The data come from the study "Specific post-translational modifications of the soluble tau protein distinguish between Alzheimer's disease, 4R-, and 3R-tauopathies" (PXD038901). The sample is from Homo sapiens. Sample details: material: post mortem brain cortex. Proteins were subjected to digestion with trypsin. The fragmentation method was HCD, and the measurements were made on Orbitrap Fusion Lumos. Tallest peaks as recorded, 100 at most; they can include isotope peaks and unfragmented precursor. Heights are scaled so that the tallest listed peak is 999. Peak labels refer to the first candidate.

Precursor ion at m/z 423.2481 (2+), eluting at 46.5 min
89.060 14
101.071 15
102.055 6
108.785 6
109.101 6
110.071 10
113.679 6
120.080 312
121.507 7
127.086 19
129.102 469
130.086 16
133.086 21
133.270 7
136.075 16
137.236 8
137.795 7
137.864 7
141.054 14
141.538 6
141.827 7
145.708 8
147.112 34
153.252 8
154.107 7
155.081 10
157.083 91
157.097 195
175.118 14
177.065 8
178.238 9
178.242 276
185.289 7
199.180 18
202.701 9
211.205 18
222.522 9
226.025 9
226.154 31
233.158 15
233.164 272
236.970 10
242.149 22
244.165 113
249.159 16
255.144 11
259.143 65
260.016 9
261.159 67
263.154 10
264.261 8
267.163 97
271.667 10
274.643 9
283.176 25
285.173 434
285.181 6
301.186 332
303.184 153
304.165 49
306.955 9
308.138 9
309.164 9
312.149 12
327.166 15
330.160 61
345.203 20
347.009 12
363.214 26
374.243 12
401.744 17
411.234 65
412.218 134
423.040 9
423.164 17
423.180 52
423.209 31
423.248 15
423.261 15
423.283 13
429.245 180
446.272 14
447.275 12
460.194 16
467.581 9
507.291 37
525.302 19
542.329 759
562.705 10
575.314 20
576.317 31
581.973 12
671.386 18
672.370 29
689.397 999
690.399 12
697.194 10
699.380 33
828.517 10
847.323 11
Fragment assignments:
- imm. Q, 101.071
- imm. F, 120.080
- internal GP-CO, 127.086
- a1, 129.102
- y1-NH3, 130.086
- y1, 147.112
- internal GP, 155.081
- b1, 157.097
- y2-H2O, 226.154
- internal FL-CO, 233.164
- internal LQ, 242.149
- y2, 244.165
- internal FL, 261.159
- y5-NH3²⁺, 263.154
- y5²⁺, 271.667
- y3-H2O, 283.176
- y3, 301.186
- b2, 304.165
- y6²⁺, 345.203
- y4-H2O, 411.234
- y4-NH3, 412.218
- prec²⁺, 423.248
- y4, 429.245
- y5-NH3, 525.302
- y5, 542.329
- a6, 671.386
- y6-NH3, 672.370
- y6, 689.397
- y6 isotope, 690.399
- b6, 699.380
Peptide call: [+43.0058]-LFLQGPK - 0.85
Mods: carbamylation on the N-terminus; Calculated mass: 844.4807 Da; Share of listed intensity explained: 68%; Bond coverage: 6 of 6; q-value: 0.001; Source protein: Pyruvate carboxylase, mitochondrial (PC, P11498); Protein positions: 1037-1043; Species: Homo sapiens; Neutral mass: 844.482 Da